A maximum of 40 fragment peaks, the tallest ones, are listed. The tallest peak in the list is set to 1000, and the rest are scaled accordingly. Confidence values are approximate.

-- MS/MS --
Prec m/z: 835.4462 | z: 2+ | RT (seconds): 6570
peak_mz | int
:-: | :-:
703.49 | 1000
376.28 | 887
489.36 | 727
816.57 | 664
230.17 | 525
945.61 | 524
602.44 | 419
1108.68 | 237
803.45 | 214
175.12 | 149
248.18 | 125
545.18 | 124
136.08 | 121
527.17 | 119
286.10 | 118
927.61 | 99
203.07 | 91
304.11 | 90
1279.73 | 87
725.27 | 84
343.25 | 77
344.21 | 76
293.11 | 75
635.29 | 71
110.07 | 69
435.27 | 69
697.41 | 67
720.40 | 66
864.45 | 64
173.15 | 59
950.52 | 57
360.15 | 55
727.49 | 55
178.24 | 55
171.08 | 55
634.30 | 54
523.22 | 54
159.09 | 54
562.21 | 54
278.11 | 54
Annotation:
376.28	y1 +K[+229.1629]
489.36	y2 +L
602.44	y3 +L
703.49	y4 +T
816.57	y5 +I
945.61	y6 +E
1108.68	y7 +Y
1279.73	y9 +GN
203.07	b2 +SD
304.11	b3 +T
562.21	b6 +SGN
725.27	b7 +Y
927.61	y6-H2O
286.10	b3-H2O
545.18	b6-NH3
278.11	int. NY
293.11	int. YE
360.15	int. TSGN
136.08	imm. Y
230.17	whole tag
Ranked matches:
1. SDTSGNYEITLLK[+229.1629], 0.99
Chemical formula: C70[13C]4H121N16[15N]O26
Share of listed intensity explained: 79%
Cleavages seen: 10 of 12
Observed mass: 1668.878 Da

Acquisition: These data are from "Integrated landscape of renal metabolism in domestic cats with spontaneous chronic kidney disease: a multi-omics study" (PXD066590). Organism: Felis catus. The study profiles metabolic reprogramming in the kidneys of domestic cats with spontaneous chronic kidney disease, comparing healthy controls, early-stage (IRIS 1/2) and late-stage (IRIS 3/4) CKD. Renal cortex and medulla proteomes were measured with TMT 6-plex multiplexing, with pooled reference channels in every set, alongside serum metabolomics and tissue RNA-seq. Sample conditions: material: kidney cortex. The proteins underwent trypsin digestion. Acquired on Orbitrap Fusion Lumos.